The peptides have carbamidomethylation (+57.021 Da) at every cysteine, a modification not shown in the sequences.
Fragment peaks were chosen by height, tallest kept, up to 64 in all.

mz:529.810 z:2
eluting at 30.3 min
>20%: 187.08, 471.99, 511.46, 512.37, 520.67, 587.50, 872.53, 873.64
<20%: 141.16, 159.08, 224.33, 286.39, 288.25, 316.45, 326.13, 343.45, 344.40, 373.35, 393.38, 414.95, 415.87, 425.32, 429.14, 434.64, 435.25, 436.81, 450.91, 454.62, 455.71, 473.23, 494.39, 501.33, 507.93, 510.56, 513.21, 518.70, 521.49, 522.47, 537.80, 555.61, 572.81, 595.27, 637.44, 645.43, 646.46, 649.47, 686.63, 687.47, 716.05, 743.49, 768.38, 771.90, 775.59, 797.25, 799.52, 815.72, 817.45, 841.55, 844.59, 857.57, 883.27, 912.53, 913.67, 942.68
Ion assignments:
a2: 159.08
b2: 187.08
a3: 288.25
prec-H2O(2+): 520.67
y5: 587.50
y6: 686.63
y6+i: 687.47
y7: 743.49
b8: 799.52
y8: 872.53
y8+i: 873.64
b9: 912.53
b9+i: 913.67
Putative IDs:
  SVEGVDVLLK [0.99]
PTMs: none; Chemical formula: C47H83N11O16; Calculated mass: 1057.6019 Da; Bond coverage: 6 of 9; Neutral mass: 1057.605 Da; Residues whose order the peaks leave open: S1-V2, D6-L8

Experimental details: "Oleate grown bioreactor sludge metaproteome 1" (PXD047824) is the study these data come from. Sample conditions: organism: bioreactor sludge microbial community; material: anaerobic bioreactor sludge; treatment: oleate (C18:1); medium: oleate; extract: SDS-PAGE gel fraction, trypsin digest; method: nanoLC-MS/MS, LTQ-Orbitrap. The proteins had been digested by trypsin. The data were collected using CID fragmentation. Low-resolution MS/MS; allow 0.5 m/z on fragment masses.